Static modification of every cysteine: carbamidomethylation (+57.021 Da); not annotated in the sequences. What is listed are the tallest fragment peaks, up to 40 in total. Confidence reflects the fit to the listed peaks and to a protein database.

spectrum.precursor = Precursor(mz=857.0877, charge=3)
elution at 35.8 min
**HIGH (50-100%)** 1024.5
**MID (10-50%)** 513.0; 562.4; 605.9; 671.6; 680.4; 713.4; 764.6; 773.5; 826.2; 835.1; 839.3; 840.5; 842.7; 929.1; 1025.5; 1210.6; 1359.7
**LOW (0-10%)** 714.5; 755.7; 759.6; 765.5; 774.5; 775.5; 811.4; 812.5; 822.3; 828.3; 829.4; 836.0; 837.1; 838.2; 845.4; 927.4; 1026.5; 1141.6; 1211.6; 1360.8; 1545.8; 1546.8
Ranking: {"RGLDANTQATIFAWPDVPDGDGPR": 0.90}
Formula: C112H169N33O37; Monoisotopic mass: 2568.2357 Da; Precursor error: +2.2 ppm; Neutral mass: 2568.241 Da
Ion assignments: {"513.0": "y10(2+)", "562.4": "b11-H2O(2+)", "605.9": "y11(2+)", "671.6": "b13-H2O(2+)", "680.4": "b13(2+)", "713.4": "y7", "714.5": "y7 M+1", "764.6": "b14-H2O(2+)", "773.5": "b14(2+)", "812.5": "y8", "822.3": "b15(2+) or y15(2+)", "839.3": "b8-NH3", "929.1": "b17(2+)", "1024.5": "y10", "1025.5": "y10 M+1", "1141.6": "b11", "1210.6": "y11", "1211.6": "y11 M+1", "1359.7": "b13", "1360.8": "b13 M+1", "1545.8": "b14", "1546.8": "b14 M+1"}

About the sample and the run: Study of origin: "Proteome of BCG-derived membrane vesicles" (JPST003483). Sample from Mycobacterium tuberculosis variant bovis BCG. Peptides were produced with trypsin as the protease. The instrument in this experiment was LTQ Orbitrap Velos Pro. Fragment masses are of low resolution, good to about 0.5 m/z.